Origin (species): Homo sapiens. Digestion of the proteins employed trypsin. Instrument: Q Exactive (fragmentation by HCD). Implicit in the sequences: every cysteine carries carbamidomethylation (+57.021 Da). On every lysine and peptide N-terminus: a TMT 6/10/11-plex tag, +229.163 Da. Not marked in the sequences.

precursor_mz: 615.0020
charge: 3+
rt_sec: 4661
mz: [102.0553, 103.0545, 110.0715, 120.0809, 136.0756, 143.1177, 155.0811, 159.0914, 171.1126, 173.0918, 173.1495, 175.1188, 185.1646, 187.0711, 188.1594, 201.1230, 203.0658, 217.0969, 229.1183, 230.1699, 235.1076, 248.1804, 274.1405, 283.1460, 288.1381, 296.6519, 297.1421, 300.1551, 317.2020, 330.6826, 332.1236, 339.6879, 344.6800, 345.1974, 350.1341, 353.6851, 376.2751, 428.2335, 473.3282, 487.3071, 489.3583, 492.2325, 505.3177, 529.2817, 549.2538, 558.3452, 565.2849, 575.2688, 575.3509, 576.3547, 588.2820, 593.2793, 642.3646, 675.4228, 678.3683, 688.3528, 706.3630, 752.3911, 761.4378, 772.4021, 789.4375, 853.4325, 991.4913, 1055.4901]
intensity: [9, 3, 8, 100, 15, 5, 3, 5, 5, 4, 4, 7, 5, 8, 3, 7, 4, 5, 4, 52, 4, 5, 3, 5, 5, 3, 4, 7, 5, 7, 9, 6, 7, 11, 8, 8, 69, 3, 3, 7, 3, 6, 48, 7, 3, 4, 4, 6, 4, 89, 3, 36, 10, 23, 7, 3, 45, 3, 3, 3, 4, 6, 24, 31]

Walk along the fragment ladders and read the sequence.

Precursor m/z 615.0020, charge 3+, neutral mass 1841.984 Da.

y fragments, read from the C-terminus, starting with one water and one proton (19.018):
y1 376.2751: +357.2573 = K(+229.16)
y2 505.3177: +129.0426 = E
y3 576.3547: +71.0370 = A
y4 675.4228: +99.0681 = V
Step from the final y ion to the whole peptide (MH+): 1167.57 = a gap that this step does not resolve

b series read N-terminus first; origin at a proton (1.007):
b1 345.1974: +344.1901 = tentatively D, after taking off the terminal +229.16
b2 492.2325: +147.0351 = M(+15.99)
b3 593.2793: +101.0468 = T
b4 706.3630: +113.0837 = L/I
b5 853.4325: +147.0695 = F
b7 1055.4901: +202.0576 = tentatively A + M, or D + S, order unknown

b 1055.4901 plus y 675.4228 differs from the neutral mass plus two protons by 113.09 = L/I

Result: <344.1901>M(ox)TLF<202.0576>LVAEK, incomplete where a mass is shown. Read L as L or I.

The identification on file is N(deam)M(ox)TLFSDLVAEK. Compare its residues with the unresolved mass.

344.1901 Da is (tmt)-N(deam), whose residues add up to 344.190.
202.0576 Da is SD, whose residues add up to 202.059.
Total: 1841.985 Da calculated, 1841.984 Da from the precursor.

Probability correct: 0.99
Assigned peaks: 376.2751 is y(1); 505.3177 is y(2); 576.3547 is y(3); 675.4228 is y(4); 345.1974 is b(1); 492.2325 is b(2); 593.2793 is b(3); 706.3630 is b(4); 853.4325 is b(5); 1055.4901 is b(7); 487.3071 is y(2)-18; 558.3452 is y(3)-18; 428.2335 is b(2)-64; 529.2817 is b(3)-64; 575.2688 is b(3)-18; 642.3646 is b(4)-64; 688.3528 is b(4)-18; 789.4375 is b(5)-64; 991.4913 is b(7)-64; 317.2020 is a(1); 565.2849 is a(3); 678.3683 is a(4); 143.1177 is internal-VA-28; 171.1126 is internal-VA; 201.1230 is internal-DL-28; 203.0658 is internal-SD; 217.0969 is internal-FS-18; 229.1183 is internal-DL; 235.1076 is internal-FS; 300.1551 is internal-VAE; 332.1236 is internal-FSD-18; 350.1341 is internal-FSD; 102.0553 is immonium E; 120.0809 is immonium F; 230.1699 is cleaved tag